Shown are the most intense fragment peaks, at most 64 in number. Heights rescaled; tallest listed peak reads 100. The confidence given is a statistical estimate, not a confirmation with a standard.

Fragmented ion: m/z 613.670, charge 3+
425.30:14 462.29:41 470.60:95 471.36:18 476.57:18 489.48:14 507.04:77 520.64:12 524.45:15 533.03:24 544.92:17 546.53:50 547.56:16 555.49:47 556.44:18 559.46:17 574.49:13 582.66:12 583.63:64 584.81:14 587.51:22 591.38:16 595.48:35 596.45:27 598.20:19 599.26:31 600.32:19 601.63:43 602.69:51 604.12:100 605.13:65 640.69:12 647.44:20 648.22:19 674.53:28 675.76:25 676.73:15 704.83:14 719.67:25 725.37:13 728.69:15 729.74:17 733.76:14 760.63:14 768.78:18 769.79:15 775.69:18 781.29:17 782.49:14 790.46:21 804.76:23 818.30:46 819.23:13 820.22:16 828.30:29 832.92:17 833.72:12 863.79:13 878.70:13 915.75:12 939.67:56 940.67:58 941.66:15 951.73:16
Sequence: M(+15.99)IIGAGHAALITGAGSGIGR (confidence 0.99)
Molecular formula: C78H135N25O24S | Calculated monoisotopic mass: 1837.9833 Da | Bonds covered: 8 of 19 | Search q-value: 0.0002 | Organism: Selaginella moellendorffii | Measured neutral mass: 1837.988 Da | Residues the ladder does not order: M1-G4, A5-L10, G13-A14, G15-S16, G17-I18
Peak identities: y16^3+ at 470.60, b10^2+ at 476.57, b11^2+ at 533.03, y6 at 546.53, y6 isotope at 547.56, b12^2+ at 583.63, b14^2+ at 647.44, y8 at 674.53, y16^2+ at 704.83, b16^2+ at 719.67, b18^2+ at 804.76, b19^2+ at 832.92

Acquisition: The origin of the sample is Selaginella moellendorffii. Native extract in Tris/NaCl/NP40 buffer; SEC or triple-column ion exchange (PolyWax, PolyWax, PolyCAT) HPLC fractionation; SP3 or ultrafiltration buffer exchange, reduction/alkylation, trypsin digest, C18 desalting; 75 min data-dependent LC-MS/MS on Orbitrap Fusion/Lumos. The sample: run type: fraction series; material: green tissue; extract: native protein extract, size exclusion chromatography; fraction: SEC fraction 20. Enzymatic digestion was performed using trypsin. The mass spectrometer used for acquisition was Orbitrap Fusion Lumos. The fragment scans are low resolution (about ±0.5 m/z).